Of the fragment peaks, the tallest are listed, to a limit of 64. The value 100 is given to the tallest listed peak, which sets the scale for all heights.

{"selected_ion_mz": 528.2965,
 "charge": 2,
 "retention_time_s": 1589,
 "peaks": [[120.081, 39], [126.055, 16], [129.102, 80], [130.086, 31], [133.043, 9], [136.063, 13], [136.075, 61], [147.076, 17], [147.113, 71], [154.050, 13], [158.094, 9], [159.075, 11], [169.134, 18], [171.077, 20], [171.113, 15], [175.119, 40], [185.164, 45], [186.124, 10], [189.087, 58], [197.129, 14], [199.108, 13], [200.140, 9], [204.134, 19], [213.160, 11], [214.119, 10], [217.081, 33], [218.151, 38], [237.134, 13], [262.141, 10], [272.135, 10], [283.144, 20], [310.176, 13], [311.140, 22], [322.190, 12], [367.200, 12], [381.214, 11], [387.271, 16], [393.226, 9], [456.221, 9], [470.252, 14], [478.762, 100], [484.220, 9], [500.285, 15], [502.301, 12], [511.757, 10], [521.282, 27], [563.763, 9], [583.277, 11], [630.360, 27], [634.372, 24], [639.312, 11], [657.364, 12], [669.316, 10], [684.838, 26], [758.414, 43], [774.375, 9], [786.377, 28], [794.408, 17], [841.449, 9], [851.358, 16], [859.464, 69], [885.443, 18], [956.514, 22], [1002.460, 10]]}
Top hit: VPTQQDVLR
Match confidence: 0.99
Elemental formula: C45H78N14O15
Monoisotopic mass: 1054.5771 Da
Share of listed intensity explained: 28%
Backbone bonds with an ion: 7 of 8
Neutral mass: 1054.578 Da
Peptide ends: one end was not made by the enzyme
Fragment assignments: y8 2+ at 478.762, y7 at 859.464, y6 at 758.414, y1 at 175.119, y5 at 630.360, y8 at 956.514, a2 at 169.134, y3 at 387.271, b2 at 197.129, y8-NH3 2+ at 470.252, y4 at 502.301, b6 at 669.316, y1-NH3 at 158.094, y7-H2O at 841.449

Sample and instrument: Sample conditions: organism: Turritopsis sp; material: cyst; treatment: mechanical injury. For digestion, trypsin was used. Mass spectrometer LTQ Orbitrap, fragmentation HCD.